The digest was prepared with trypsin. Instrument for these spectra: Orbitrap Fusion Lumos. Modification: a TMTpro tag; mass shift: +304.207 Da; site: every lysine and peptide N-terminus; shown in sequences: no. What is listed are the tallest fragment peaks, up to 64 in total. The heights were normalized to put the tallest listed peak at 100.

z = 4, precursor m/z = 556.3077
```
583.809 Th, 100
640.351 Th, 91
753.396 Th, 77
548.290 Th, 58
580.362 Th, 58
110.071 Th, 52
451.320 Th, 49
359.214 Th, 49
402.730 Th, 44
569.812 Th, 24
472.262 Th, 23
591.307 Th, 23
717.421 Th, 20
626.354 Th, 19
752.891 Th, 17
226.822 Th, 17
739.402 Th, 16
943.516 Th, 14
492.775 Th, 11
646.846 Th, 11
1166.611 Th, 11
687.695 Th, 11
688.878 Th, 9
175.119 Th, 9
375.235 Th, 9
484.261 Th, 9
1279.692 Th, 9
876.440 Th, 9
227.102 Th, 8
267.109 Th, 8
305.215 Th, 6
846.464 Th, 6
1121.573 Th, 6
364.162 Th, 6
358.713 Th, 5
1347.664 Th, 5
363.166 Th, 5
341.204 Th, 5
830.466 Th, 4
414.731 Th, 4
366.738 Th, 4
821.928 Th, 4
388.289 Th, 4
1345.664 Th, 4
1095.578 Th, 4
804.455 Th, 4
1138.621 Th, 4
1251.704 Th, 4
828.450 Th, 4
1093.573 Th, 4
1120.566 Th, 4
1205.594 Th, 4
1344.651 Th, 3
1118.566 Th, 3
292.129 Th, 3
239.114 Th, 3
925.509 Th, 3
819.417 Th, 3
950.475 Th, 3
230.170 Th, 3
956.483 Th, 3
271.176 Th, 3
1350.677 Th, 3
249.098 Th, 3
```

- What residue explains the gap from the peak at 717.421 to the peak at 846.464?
  The gap is 129.043, which matches glutamate (E), residue mass 129.043.

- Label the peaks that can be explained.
  - b_7++, 583.809
- b_8++, 640.351
- b_10++, 753.396
- b_6++, 548.290
- y_2, 580.362
- imm(H), 110.071
- y_1, 451.320
- y_3++, 359.214
- b_4++, 402.730
- y_5++, 472.262
- b_12+++, 591.307
- y_3, 717.421
- y_5, 943.516
- b_7, 1166.611
- b_9++, 688.878
- b_5++, 484.261
- b_8, 1279.692
- internal PE, 227.102
- internal EH, 267.109
- whole tag, 305.215
- y_4, 846.464
- internal PEH, 364.162
- internal YQA, 363.166
- y_4-H2O++, 414.731
- b_11++, 821.928
- b_6, 1095.578
- b_4, 804.455
- a_7, 1138.621
- a_8, 1251.704
- y_4-H2O, 828.450
- internal YQ, 292.129
- internal EH-CO, 239.114
- y_5-H2O, 925.509
- internal EH-H2O, 249.098

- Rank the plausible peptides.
  1. DRIDYQALPEHEK | 0.99

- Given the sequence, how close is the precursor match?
  Referenced to the computed m/z of 556.3070, the error is +1.3 ppm.

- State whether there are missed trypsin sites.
  1 missed: after R2.

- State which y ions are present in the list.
  y1, y2, y3, y4 and y5.